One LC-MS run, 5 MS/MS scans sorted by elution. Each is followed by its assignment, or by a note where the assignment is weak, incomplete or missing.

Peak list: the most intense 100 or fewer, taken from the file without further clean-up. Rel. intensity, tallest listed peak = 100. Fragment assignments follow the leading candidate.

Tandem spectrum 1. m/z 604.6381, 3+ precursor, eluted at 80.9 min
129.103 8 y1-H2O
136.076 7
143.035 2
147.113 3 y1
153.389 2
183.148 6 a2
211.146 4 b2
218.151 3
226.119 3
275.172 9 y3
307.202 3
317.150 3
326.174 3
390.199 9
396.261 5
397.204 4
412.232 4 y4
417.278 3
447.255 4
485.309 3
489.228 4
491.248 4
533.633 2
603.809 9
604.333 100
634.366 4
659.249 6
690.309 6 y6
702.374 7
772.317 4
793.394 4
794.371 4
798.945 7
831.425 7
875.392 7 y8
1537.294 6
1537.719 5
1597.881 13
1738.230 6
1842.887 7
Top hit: LPLADINAQNAM[Oxidation]MHAGK picked at isotope +1
Conf.: 0.45
Lower-ranked matches: LPLADINAQNAMM[Oxidation]HAGK picked at isotope +1 (confidence 0.45)
Neutral mass: 1810.892 Da (M+1 peak)

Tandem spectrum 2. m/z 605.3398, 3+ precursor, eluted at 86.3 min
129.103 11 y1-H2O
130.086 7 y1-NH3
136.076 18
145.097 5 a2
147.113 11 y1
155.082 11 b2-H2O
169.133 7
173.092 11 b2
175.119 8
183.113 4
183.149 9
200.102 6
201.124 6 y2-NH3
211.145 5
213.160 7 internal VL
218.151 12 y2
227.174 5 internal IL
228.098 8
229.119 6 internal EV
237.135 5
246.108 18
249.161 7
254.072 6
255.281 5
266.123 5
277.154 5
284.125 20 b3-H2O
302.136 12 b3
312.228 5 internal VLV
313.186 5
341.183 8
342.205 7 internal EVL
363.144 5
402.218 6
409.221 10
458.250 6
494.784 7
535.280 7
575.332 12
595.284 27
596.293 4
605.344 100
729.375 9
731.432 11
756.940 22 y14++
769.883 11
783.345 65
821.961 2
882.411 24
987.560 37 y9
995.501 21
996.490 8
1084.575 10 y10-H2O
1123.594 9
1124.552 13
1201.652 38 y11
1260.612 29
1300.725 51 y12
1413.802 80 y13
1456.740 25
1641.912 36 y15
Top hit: ATEVLVVDTRN[Deamidated]GNILAK
Conf.: 0.75
Lower-ranked matches: ATEVLVVDTRNGN[Deamidated]ILAK (confidence 0.15)
Neutral mass: 1812.998 Da

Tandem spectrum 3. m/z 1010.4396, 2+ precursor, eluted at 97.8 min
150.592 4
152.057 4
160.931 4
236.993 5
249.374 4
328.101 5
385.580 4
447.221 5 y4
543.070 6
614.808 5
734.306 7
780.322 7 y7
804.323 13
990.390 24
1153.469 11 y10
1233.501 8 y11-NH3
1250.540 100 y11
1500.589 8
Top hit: FATEASYPPFESMDANN[Deamidated]K
Conf.: 0.35
Lower-ranked matches: FATEASYPPFESMDAN[Deamidated]NK (confidence 0.20)
Neutral mass: 2018.865 Da

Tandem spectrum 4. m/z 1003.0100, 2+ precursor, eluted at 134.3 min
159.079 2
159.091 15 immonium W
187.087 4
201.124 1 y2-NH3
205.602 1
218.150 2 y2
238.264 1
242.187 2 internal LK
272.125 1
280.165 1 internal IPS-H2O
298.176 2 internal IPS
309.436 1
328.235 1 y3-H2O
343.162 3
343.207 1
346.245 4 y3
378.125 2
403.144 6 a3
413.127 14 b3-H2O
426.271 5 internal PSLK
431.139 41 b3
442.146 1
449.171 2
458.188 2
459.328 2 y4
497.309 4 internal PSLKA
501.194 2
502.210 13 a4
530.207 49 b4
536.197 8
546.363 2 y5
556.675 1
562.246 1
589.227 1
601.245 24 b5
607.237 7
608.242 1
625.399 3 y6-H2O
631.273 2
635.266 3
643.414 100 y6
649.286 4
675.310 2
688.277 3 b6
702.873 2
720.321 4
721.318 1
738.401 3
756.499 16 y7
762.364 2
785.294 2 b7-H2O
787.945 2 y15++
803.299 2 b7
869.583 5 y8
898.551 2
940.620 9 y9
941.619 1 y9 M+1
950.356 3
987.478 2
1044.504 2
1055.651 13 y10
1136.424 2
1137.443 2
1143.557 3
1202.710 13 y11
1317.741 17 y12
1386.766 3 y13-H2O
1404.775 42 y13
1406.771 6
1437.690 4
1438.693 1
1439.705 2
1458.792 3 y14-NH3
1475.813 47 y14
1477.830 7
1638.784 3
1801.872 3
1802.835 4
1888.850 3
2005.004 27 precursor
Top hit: C[Pyro-carbamidomethyl]TWVASDFDALIPSLKAK
Conf.: 0.70
Lower-ranked matches: none
Neutral mass: 2004.005 Da

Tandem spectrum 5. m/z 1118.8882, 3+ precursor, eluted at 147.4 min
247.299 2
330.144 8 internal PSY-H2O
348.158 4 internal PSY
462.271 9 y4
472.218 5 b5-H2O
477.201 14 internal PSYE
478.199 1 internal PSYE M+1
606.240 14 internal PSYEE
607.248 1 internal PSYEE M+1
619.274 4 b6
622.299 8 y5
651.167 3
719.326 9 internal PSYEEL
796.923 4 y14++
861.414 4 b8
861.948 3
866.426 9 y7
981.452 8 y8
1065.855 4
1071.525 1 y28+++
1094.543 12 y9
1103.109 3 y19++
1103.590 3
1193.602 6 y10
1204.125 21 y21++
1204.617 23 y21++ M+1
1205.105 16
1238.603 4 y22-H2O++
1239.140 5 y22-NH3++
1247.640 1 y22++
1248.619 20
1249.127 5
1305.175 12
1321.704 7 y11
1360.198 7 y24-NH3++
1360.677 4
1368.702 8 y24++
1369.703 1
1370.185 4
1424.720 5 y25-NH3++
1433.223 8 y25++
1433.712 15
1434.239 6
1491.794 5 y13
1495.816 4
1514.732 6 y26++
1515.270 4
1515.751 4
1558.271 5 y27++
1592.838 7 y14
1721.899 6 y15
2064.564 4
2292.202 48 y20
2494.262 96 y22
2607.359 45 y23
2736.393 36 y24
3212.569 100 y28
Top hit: AAPSYEELSN[Deamidated]SQELLETGIKVIDLMC[Carbamidomethyl]PFAK
Conf.: 0.60
Lower-ranked matches: AAPSYEELSNSQ[Deamidated]ELLETGIKVIDLMC[Carbamidomethyl]PFAK (confidence 0.25)
Neutral mass: 3353.643 Da

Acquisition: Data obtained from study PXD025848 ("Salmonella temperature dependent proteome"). Sample organism: Salmonella enterica subsp. enterica serovar Typhimurium str. 14028S. The proteins had been digested by trypsin. The measurements were made on Q Exactive.